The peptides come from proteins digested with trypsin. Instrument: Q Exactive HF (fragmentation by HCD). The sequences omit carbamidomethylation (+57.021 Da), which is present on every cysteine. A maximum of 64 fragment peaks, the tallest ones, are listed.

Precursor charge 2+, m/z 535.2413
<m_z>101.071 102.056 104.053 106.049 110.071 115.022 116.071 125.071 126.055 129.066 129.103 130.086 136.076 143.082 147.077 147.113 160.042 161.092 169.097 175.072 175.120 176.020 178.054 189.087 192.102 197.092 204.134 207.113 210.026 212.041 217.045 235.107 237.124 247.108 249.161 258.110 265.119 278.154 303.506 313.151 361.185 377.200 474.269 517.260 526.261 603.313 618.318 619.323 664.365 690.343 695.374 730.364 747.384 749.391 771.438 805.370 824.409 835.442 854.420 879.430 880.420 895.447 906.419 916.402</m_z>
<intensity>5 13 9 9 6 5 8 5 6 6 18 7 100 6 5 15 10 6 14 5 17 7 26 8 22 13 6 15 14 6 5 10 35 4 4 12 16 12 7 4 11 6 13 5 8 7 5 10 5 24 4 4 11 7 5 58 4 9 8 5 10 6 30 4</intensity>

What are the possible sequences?
YTDSELGER - 0.90

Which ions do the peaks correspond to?
102.056,imm E
136.076,imm Y
175.120,y1
237.124,a2
247.108,b2-H2O
265.119,b2
361.185,y3
474.269,y4
603.313,y5
690.343,y6
805.370,y7
906.419,y8

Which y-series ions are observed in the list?
y1, y3, y4, y5, y6, y7 and y8.

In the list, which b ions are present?
b2.

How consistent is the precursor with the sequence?
We calculate m/z 535.2435, so the error is -4.0 ppm.